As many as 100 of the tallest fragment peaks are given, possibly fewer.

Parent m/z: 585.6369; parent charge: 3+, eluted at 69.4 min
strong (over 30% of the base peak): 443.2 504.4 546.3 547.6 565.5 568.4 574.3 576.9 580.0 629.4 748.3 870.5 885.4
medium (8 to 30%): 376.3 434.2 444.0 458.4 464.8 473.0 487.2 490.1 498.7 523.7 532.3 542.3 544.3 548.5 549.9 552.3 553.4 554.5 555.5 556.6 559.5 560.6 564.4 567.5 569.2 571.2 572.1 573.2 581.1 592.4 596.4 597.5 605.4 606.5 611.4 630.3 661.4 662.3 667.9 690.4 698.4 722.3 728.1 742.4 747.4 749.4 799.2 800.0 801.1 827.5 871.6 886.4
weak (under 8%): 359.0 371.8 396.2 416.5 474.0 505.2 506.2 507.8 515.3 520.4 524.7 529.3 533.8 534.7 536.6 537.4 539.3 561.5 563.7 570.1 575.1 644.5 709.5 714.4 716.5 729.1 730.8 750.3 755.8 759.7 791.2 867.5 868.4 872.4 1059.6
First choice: (tmt)-EVGNLQHSN(deam)GLNSR (99%)
Modified residues: a TMT 6/10/11-plex tag on the N-terminus and deamidation on N9 | Chemical formula: C69[13C]4H120N23[15N]O26 | Monoisotopic mass: 1753.8910 Da | Backbone bonds with an ion: 9 of 13 | Protein match: Isoform 3 of Nectin-3 (NECTIN3, Q9NQS3-3) | Protein's organism: Homo sapiens
Explained peaks:
376.3  y3
443.2  y8^2
504.4  b7^2
515.3  b3
529.3  y5-17
546.3  y5
547.6  b8^2
580.0  precursor-18^3
605.4  b9^2
629.4  b4
630.3  b4 M+1
661.4  y6
662.3  y6 M+1
742.4  b5
747.4  b12^2
748.3  y7
749.4  y7 M+1
868.4  y8-17
870.5  b6
871.6  b6 M+1
885.4  y8
886.4  y8 M+1

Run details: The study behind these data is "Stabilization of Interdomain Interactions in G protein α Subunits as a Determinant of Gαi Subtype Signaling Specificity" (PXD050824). Sample from Homo sapiens. Peptides were generated by digestion with trypsin. MS2 spectra: CID, acquired on Orbitrap Fusion. Low-resolution MS/MS; allow 0.5 m/z on fragment masses.